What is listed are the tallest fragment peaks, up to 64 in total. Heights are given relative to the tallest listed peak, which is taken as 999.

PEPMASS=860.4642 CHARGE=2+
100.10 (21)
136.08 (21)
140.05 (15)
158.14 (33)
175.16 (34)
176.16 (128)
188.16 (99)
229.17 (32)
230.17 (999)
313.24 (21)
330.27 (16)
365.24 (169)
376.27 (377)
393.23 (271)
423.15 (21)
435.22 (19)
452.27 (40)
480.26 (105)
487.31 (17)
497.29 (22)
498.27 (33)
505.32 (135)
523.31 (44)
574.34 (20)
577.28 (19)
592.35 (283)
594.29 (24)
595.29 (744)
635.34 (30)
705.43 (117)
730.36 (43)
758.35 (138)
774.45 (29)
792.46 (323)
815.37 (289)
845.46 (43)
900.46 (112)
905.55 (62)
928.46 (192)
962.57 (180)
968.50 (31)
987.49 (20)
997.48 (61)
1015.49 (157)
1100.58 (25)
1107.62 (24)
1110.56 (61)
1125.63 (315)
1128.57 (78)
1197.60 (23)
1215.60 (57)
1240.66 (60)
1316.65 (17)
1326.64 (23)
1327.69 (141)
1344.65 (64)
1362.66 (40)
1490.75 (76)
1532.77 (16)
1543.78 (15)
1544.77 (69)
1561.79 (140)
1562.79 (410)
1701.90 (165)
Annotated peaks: y1+ (376.27), y2+ (505.32), y3+ (592.35), y4+ (705.43), y5+ (792.46), y6+ (905.55), y7+ (962.57), y8+ (1125.63), y9+ (1240.66), y10+ (1327.69), b1+ (393.23), b2+ (480.26), b3+ (595.29), b4+ (758.35), b5+ (815.37), b6+ (928.46), b7+ (1015.49), b8+ (1128.57), b9+ (1215.60), b10+ (1344.65), y2-H2O+ (487.31), y3-H2O+ (574.34), y5-H2O+ (774.45), y8-H2O+ (1107.62), b3-H2O+ (577.28), b7-H2O+ (997.48), b8-H2O+ (1110.56), b9-H2O+ (1197.60), b10-H2O+ (1326.64), a1+ (365.24), a2+ (452.27), a4+ (730.36), a6+ (900.46), a7+ (987.49), a8+ (1100.58), a10+ (1316.65), int SDYG (423.15), imm Y (136.08), intact tag (230.17)
Candidates, best first:
#1 [TMT6plex]-YSDYGISLSEK[TMT6plex] [0.99]
Formula: C72[13C]8H124N14[15N]2O25; Intensity explained: 79%; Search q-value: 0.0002; Protein: Voltage-dependent anion-selective channel protein 2 (NEMVEDRAFT_v1g194326, A7SWS9); Protein positions: 65-75; Taxon: Nematostella vectensis

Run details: The sample was prepared from Nematostella vectensis. Conditions of this sample: material: decellularized mesoglea (extracellular matrix). Proteins were digested with trypsin. Which instrument? Q Exactive.